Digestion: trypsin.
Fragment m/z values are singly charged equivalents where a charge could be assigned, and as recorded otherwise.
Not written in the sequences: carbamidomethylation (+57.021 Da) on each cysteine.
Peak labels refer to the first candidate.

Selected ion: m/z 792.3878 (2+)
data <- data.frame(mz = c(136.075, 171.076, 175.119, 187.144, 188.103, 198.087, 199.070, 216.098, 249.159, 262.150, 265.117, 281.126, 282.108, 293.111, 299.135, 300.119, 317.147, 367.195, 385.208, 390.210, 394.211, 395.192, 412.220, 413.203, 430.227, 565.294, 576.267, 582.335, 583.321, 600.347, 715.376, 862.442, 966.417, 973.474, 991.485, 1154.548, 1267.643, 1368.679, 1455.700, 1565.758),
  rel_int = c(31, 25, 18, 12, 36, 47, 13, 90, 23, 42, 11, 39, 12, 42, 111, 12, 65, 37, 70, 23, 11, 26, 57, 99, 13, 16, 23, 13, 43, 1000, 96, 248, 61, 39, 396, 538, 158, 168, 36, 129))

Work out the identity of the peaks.
immonium Y = 136.08; y1 = 175.12; a2 = 188.10; b2-H2O = 198.09; b2-NH3 = 199.07; b2 = 216.10; y2 = 262.15; internal-YE-CO = 265.12; internal-YE = 293.11; b3-H2O = 299.14; b3-NH3 = 300.12; b3 = 317.15; y3 = 390.21; b4-H2O = 412.22; b4-NH3 = 413.20; b4 = 430.23; b5-NH3 = 576.27; y5-H2O = 582.34; y5-NH3 = 583.32; y5 = 600.35; y6 = 715.38; y7 = 862.44; b8-H2O = 966.42; y8-H2O = 973.47; y8 = 991.49; y9 = 1154.55; y10 = 1267.64; y11 = 1368.68; y12 = 1455.70

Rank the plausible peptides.
QSTLYEFDPLQSR, probability 99%

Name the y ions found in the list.
y1, y2, y3, y5, y6, y7, y8, y9, y10, y11 and y12.

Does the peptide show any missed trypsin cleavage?
There are none.

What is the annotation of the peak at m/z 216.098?
The signal at m/z 216.098 is annotated b2: the first 2 residues (QS), charge 1+.